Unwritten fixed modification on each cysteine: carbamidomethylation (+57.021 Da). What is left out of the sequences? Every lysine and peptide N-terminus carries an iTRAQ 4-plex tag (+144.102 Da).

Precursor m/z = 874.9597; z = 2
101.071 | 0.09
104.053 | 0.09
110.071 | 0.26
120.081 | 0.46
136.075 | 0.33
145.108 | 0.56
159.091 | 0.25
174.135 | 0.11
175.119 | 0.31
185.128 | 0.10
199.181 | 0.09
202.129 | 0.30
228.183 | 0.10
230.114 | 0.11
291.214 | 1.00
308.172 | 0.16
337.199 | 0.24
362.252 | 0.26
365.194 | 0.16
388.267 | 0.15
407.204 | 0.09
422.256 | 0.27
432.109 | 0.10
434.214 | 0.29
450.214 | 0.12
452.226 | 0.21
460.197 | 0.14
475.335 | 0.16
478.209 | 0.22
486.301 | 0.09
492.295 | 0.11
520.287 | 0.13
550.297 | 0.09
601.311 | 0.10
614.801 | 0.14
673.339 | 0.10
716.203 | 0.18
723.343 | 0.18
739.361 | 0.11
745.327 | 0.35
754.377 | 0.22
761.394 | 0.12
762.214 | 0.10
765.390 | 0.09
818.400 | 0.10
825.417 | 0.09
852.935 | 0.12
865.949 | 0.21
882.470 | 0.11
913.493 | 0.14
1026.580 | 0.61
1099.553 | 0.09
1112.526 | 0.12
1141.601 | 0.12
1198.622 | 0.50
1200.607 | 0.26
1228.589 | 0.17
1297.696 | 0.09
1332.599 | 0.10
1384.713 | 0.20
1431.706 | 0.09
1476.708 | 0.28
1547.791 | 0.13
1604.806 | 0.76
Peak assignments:
y1+ +K: 291.214
y2+ +M: 422.256
y6+: 913.493
y7+ +L: 1026.580
y8+ +D: 1141.601
y9+ +G: 1198.622
y10+ +V: 1297.696
y11+ +S: 1384.713
y12+ +Y: 1547.791
b1+ +G: 202.129
b2+ +Y: 365.194
b3+ +S: 452.226
b6+ +VGD: 723.343
b10+: 1228.589
y12-H2O++: 765.390
b3-H2O+: 434.214
a1+: 174.135
a2+: 337.199
a10+: 1200.607
precursor-H2O++: 865.949
imm(Q): 101.071
imm(M): 104.053
imm(Y): 136.075
cleaved tag: 145.108
Proposed sequence: GYSVGDLLQEVMK plus a sodium ion in place of a proton (+21.982 Da), site not determined (90%)
Measured neutral mass: 1747.905 Da

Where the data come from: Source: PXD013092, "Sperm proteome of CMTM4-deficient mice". Sample source (organism): Mus musculus. Conditions of this sample: material: sperm; itraq mix: Cmtm4 knockout and wild type. Proteins were cut into peptides with trypsin. The mass spectrometer was Q Exactive.